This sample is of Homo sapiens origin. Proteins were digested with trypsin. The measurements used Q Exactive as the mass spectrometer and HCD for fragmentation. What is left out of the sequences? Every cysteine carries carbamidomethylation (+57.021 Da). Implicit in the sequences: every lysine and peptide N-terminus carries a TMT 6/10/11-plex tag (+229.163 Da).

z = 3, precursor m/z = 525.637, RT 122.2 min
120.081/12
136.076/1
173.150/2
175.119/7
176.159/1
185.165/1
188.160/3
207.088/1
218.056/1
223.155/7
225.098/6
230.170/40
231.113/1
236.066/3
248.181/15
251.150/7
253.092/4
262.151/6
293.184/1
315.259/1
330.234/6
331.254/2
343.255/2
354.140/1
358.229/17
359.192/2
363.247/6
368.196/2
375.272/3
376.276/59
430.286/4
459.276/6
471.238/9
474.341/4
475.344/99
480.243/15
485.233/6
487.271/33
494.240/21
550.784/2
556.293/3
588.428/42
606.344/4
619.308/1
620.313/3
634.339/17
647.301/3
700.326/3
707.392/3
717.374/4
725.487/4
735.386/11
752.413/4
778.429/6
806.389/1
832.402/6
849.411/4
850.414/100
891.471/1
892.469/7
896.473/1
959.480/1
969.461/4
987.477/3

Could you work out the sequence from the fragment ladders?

A precursor at m/z 525.637 with charge 3+ means a neutral mass of 1573.889 Da.

Reading from the C-terminal end, the y series starts at water plus a proton (19.018):
y1 376.276: +357.258 = K(+229.16)
y2 475.344: +99.068 = V
y3 588.428: +113.084 = L/I
y4 725.487: +137.059 = H
Going from the last y ion to the whole peptide (MH+): 849.41 = a gap, left open

b series, reading in from the N-terminus, initial value a proton (1.007):
b1 358.229: +357.222 = Q with the terminal +229.16
b2 487.271: +129.042 = E
b3 634.339: +147.068 = F
b4 735.386: +101.047 = T
b5 850.414: +115.028 = D
b6 987.477: +137.063 = H
Taking water and the last b ion from MH+ leaves 569.41 = a gap, left open

The peptide QEFTDHLVK is the match, with a theoretical mass of 1573.887 Da. These steps cannot tell L from I.

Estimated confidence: almost certain, 99%
Fragment annotation: 120.081: imm F, 223.155: internal HL-CO, 225.098: internal DH-CO, 230.170: intact tag, 251.150: internal HL, 253.092: internal DH, 330.234: a1, 354.140: internal TDH, 358.229: b1, 363.247: y4 2+, 376.276: y1, 459.276: a2, 475.344: y2, 485.233: b6-H2O 2+, 487.271: b2, 494.240: b6 2+, 550.784: b7 2+, 588.428: y3, 606.344: a3, 634.339: b3, 707.392: a4, 717.374: b4-H2O, 725.487: y4, 735.386: b4, 832.402: b5-H2O, 850.414: b5, 959.480: a6, 969.461: b6-H2O, 987.477: b6